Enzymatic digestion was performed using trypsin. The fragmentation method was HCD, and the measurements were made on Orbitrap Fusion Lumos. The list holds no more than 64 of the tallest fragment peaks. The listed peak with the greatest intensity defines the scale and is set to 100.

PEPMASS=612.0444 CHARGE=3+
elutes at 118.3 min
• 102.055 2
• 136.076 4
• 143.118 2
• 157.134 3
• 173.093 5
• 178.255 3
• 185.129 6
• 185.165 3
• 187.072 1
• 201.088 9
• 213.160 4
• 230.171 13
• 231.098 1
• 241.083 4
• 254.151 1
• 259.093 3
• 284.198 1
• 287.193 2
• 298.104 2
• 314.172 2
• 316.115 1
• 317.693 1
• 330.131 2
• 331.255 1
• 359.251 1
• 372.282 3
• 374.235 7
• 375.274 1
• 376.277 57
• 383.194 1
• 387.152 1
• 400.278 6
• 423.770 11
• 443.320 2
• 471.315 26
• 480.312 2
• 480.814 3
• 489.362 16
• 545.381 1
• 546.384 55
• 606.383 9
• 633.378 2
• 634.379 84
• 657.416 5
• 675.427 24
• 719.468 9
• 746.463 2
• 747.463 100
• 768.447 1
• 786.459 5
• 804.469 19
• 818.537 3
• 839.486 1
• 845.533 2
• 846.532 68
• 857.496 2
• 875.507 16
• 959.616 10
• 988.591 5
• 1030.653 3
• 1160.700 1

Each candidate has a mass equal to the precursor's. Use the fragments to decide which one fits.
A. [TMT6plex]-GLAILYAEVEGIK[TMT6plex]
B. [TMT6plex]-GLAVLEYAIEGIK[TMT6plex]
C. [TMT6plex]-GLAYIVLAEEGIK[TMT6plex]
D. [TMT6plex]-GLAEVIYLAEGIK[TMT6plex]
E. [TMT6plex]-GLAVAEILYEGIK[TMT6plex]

It is C, [TMT6plex]-GLAYIVLAEEGIK[TMT6plex]. For the b and y ions, the match counts are 7 for A, 7 for B, 15 for C, 8 for D and 7 for E.

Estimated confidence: 0.99
Explained peaks: 102.055 immonium E; 136.076 immonium Y; 157.134 internal LA-CO; 173.093 internal AE-CO; 185.129 internal LA; 185.165 internal IV-CO; 187.072 internal EG; 201.088 internal AE; 213.160 internal IV; 230.171 tag ion; 231.098 internal EE-CO; 241.083 internal EE-H2O; 259.093 internal EE; 284.198 internal VLA; 287.193 b1; 298.104 internal EEG-H2O; 314.172 internal LAE; 316.115 internal EEG; 330.131 internal AEE; 359.251 y1-NH3; 372.282 a2; 376.277 y1; 387.152 internal AEEG; 400.278 b2; 443.320 a3; 471.315 b3; 489.362 y2; 546.384 y3; 606.383 a4; 634.379 b4; 657.416 y4-H2O; 675.427 y4; 719.468 a5; 747.463 b5; 786.459 y5-H2O; 804.469 y5; 818.537 a6; 846.532 b6; 857.496 y6-H2O; 875.507 y6; 959.616 b7; 988.591 y7; 1030.653 b8